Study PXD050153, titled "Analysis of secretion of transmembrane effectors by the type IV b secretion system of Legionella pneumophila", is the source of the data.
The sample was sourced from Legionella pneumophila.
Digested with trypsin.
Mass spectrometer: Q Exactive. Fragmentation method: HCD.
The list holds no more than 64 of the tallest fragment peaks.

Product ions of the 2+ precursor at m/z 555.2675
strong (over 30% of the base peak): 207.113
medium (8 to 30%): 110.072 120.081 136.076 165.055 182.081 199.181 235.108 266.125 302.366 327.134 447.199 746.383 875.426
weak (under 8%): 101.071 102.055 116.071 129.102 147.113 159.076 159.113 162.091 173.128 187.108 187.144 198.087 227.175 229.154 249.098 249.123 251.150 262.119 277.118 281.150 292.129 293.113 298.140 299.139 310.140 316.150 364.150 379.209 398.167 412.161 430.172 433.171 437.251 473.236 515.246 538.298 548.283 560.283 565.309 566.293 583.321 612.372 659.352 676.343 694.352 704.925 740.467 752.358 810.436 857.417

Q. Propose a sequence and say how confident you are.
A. SFESVIHQY 99%

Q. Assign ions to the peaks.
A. 207.113 a2+, 235.108 b2+, 182.081 y1+, 120.081 imm. F, 447.199 y3+, 136.076 imm. Y, 875.426 y7+, 110.072 imm. H, 746.383 y6+, 266.125 internal HQ, 560.283 y4+, 251.150 internal IH, 310.140 y2+, 857.417 y7-H2O+, 437.251 internal SVIH, 293.113 y2-NH3+, 292.129 y2-H2O+, 379.209 internal IHQ, 364.150 b3+, 277.118 internal FE, 102.055 imm. E, 159.113 internal SV-CO, 433.171 b4-H2O+, 187.108 internal SV, 298.140 internal ESV-H2O, 430.172 y3-NH3+, 316.150 internal ESV, 659.352 y5+, 249.123 internal FE-CO, 101.071 imm. Q

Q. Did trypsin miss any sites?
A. Zero missed sites.